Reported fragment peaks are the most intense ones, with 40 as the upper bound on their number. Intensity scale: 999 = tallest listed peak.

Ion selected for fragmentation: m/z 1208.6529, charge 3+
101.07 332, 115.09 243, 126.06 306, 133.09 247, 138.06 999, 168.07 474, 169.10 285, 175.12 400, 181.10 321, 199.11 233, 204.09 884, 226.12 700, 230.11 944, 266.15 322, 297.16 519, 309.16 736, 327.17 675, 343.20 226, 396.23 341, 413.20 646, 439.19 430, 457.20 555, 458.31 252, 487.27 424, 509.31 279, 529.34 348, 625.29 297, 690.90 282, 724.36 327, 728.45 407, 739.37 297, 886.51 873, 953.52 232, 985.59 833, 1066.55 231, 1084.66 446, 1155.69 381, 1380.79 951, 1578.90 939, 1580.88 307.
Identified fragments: {"175.12": "y1 +R", "458.31": "y4 +GLL", "529.34": "y5 +A", "728.45": "y7 +AQ", "886.51": "y9 +SA", "985.59": "y10 +V", "1084.66": "y11 +V", "1155.69": "y12 +A", "1380.79": "y14 +PQ", "690.90": "y14++", "1578.90": "y16 +PT", "230.11": "b2 +TQ", "343.20": "b3 +L", "1066.55": "b11", "297.16": "int. QPA", "309.16": "int. PTQ-H2O", "327.17": "int. PTQ", "396.23": "int. QLPG", "413.20": "int. PSVE", "457.20": "int. PGSSQ", "509.31": "int. PAVLQ", "101.07": "imm. Q"}
Proposed peptide: TQLPGSSQPAVLQPSVEPTQPTPQAVVSAAQAGLLR
Estimated confidence: strong, 90%
PTMs: none
Precursor mass error: +1.4 ppm
Explained intensity: 61%
Bonds covered: 13 of 35
Protein match: Secretory carrier-associated membrane protein 2 (SCAMP2, O15127)
Protein positions: 52-87

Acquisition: The sample derives from Homo sapiens. The sample: material: primary macrophages; treatment: influenza A virus infection (H3N2 Udorn); time: 6 h; extract: phosphopeptide enrichment (iron affinity); method: Q Exactive positive DDA top10 HCD, 110 min gradient. These are HCD spectra.